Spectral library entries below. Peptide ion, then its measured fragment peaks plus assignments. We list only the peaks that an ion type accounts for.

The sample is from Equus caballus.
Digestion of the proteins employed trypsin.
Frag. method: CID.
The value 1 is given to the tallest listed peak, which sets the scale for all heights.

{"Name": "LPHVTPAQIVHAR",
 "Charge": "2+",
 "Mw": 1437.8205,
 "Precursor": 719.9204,
 "MZ": [86.096, 110.070, 175.116, 183.149, 246.156, 348.204, 383.213, 614.851, 710.915, 891.519, 992.575, 1073.621, 1228.689],
 "intensity": [0.184, 0.525, 0.089, 0.354, 0.581, 0.497, 0.606, 1.000, 0.145, 0.442, 0.608, 0.148, 0.184],
 "ann": ["immonium L/I", "immonium H", "y1", "a2", "y2", "b3", "y3", "y11(2+)", "prec-H2O(2+)", "y8", "y9", "y10-H2O", "y11"]}
Match probability: 99%

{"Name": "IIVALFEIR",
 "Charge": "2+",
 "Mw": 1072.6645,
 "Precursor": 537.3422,
 "MZ": [86.096, 175.121, 199.180, 227.175, 271.174, 277.119, 326.240, 397.278, 424.251, 547.284, 564.306, 677.401, 748.433, 847.499, 960.592],
 "intensity": [0.154, 0.022, 1.000, 0.659, 0.036, 0.021, 0.139, 0.100, 0.083, 0.068, 0.184, 0.053, 0.224, 0.344, 0.048],
 "ann": ["immonium L/I", "y1", "a2", "b2", "y2-NH3", "int. FE", "b3", "b4", "y7(2+)", "y4-NH3", "y4", "y5", "y6", "y7", "y8"]}
Match probability: 90%

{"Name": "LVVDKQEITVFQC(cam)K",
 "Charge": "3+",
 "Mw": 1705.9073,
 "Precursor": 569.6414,
 "MZ": [72.080, 74.060, 84.081, 86.096, 101.108, 129.101, 147.113, 173.128, 185.164, 201.123, 213.159, 215.101, 307.140, 341.168, 406.728, 435.198, 513.797, 563.976, 582.269, 627.858, 640.836, 681.339, 698.351, 739.372, 747.884, 782.388, 788.908, 797.412, 812.450, 895.477, 925.534, 1008.569, 1152.562],
 "intensity": [0.271, 0.045, 0.048, 1.000, 0.037, 0.109, 0.044, 0.061, 0.826, 0.046, 0.437, 0.061, 0.070, 0.037, 0.053, 0.077, 0.060, 0.085, 0.229, 0.028, 0.030, 0.156, 0.101, 0.082, 0.561, 0.186, 0.026, 0.067, 0.097, 0.032, 0.063, 0.044, 0.035],
 "ann": ["immonium V", "y1(2+)", "immonium K-NH3", "immonium L/I", "immonium K", "y1-H2O", "y1", "int. TV-CO", "a2", "int. TV", "b2", "int. VD", "y2", "y5(2+)", "b7(2+)", "y3", "b9(2+)", "prec-NH3(3+)", "y4", "b11-H2O(2+)", "y10(2+)", "y5", "y11(2+)", "y12-NH3(2+)", "y12(2+)", "y6", "y13-NH3(2+)", "y13(2+)", "b7", "y7", "b8", "b9-H2O", "y9"]}
Match probability: 99%